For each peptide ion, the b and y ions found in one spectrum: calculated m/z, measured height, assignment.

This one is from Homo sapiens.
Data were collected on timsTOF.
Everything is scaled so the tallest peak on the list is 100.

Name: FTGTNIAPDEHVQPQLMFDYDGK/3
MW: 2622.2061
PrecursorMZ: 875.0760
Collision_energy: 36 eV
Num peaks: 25
249.123 100 b(2)
407.193 41 b(4)
482.225 23 y(4)
521.235 36 b(5)
592.273 93 b(11)++
607.282 58 y(10)++
634.320 26 b(6)
641.807 79 b(12)++
705.357 53 b(7)
705.836 66 b(13)++
744.320 26 y(6)
789.375 42 y(13)++
875.360 7 y(7)
911.409 40 y(15)++
940.454 77 b(17)++
959.936 37 y(16)++
995.454 51 y(17)++
1051.996 53 y(18)++
1109.018 65 y(19)++
1153.033 45 b(20)++
1159.542 39 y(20)++
1188.052 69 y(21)++
1213.556 13 y(10)
1238.576 80 y(22)++
1239.057 37 b(22)++

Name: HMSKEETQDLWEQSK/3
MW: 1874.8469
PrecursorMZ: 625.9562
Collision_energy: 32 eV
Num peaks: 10
362.203 99 y(3)
543.730 27 b(9)++
677.325 52 y(5)
742.319 89 b(6)
843.367 100 b(7)
865.378 77 b(14)++
869.901 51 y(14)++
905.436 83 y(7)
1033.495 85 y(8)
1199.536 32 b(10)

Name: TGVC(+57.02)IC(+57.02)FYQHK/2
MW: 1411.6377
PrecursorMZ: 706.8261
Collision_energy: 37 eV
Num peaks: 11
284.172 55 y(2)
412.230 45 y(3)
418.175 40 b(4)
531.260 45 b(5)
575.294 38 y(4)
691.290 18 b(6)
722.362 31 y(5)
838.359 59 b(7)
882.393 100 y(6)
995.477 47 y(7)
1155.507 31 y(8)